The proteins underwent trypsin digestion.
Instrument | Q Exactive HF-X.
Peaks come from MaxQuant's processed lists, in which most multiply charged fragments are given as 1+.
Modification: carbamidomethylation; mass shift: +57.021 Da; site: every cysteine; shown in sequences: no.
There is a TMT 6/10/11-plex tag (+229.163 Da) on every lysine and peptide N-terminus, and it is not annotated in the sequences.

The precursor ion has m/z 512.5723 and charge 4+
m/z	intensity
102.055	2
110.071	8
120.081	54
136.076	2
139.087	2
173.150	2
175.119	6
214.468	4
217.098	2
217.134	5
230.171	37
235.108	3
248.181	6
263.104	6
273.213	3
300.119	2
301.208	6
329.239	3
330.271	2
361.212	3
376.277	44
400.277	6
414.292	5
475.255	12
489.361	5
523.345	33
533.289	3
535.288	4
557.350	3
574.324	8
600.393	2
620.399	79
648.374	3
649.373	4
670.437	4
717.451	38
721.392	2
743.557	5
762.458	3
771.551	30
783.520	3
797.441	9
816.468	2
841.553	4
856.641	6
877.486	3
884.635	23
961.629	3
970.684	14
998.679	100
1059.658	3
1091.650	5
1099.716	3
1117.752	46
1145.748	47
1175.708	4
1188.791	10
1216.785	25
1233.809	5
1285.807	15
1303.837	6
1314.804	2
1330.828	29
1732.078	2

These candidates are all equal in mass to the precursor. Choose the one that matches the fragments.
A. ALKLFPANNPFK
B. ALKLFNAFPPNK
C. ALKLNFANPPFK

Pick C, ALKLNFANPPFK. b and y ion matches: 8 for A, 7 for B and 12 for C.

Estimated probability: 0.99
Marked peaks:
120.081,immonium F
230.171,cleaved tag
273.213,a1+
301.208,b1+
376.277,y1+
414.292,b2+
523.345,y2+
620.399,y3+
717.451,y4+
743.557,a3+
771.551,b3+
856.641,a4+
884.635,b4+
970.684,a5+
998.679,b5+
1117.752,a6+
1145.748,b6+
1188.791,a7+
1216.785,b7+
1330.828,b8+